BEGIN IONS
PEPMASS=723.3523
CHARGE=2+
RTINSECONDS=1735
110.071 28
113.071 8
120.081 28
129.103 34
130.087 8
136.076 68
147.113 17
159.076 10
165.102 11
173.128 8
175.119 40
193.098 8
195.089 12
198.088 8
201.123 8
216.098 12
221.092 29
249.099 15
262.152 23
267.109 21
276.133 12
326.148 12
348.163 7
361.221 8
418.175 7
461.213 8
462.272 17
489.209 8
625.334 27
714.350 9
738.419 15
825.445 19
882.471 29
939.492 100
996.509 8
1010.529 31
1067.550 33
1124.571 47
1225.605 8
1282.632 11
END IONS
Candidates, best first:
1. YGTGGAGGSLYTVSR	0.99
Modifications: none
Explained intensity: 72%
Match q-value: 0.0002
Source protein: F-box associated domain-containing protein (CFC21_026071, A0A9R1EJV3)
Protein positions: 14-28
Species: Triticum aestivum
Ions assigned:
939.49	y9
136.08	imm. Y
1124.57	y12
175.12	y1
1067.55	y11
1010.53	y10
882.47	y8
221.09	b2
625.33	y5
262.15	y2
825.45	y7
462.27	y4
738.42	y6
216.10	int(GTG)
1282.63	y14
159.08	int(GT)
714.35	p-H2O++
489.21	b6-H2O
201.12	int(SL)
198.09	int(GTG-H2O)
1225.61	y13
193.10	a2
361.22	y3
173.13	int(SL-CO)
418.18	b5-H2O

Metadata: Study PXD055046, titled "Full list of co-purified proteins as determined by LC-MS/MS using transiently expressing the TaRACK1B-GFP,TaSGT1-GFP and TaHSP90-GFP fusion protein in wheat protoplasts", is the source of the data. The sample derives from Triticum aestivum. Sample details: material: protoplasts; genotype: transient expression of TaSGT1-GFP; treatment: bait TaSGT1-GFP; time: 16 h after transfection; extract: immunoprecipitation eluate. Proteolytic enzyme: trypsin. Tandem mass spectra were obtained by HCD.